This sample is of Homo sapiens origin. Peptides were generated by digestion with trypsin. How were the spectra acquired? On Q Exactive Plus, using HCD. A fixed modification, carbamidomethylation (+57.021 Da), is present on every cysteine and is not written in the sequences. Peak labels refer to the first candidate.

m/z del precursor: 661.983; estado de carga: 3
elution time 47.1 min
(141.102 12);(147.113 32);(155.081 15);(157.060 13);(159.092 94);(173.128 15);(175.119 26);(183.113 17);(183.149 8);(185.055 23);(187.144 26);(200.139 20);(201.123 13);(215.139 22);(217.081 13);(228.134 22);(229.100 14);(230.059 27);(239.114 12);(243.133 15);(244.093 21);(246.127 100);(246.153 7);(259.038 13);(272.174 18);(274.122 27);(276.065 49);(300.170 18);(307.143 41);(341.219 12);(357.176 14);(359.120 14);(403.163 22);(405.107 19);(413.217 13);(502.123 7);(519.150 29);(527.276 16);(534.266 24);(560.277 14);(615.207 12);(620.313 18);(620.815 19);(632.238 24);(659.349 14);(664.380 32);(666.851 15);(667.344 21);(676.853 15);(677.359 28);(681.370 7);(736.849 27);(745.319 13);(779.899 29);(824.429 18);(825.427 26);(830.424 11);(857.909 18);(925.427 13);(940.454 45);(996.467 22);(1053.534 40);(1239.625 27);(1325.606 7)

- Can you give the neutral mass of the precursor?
  M = (m/z − 1.00728) × 3 = 1982.927 Da.

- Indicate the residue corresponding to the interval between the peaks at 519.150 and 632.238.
  gap=113.088; residue=leucine or isoleucine (L/I); residue mass=113.084

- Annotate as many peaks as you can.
  y1 147.113
imm. W 159.092
b2 276.065
y2 307.143
internal NIL 341.219
internal ENI 357.176
internal DEN 359.120
b3 405.107
y6²⁺ 413.217
b4-NH3 502.123
b4 519.150
y8²⁺ 527.276
y4 534.266
b5-NH3 615.207
y9²⁺ 620.313
y9²⁺ iso1 620.815
b5 632.238
y10²⁺ 676.853
b6 745.319
y6 825.427
y7 940.454
y8 1053.534
y9 1239.625

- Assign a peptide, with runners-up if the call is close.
  CDENILWLDYKNICK 99%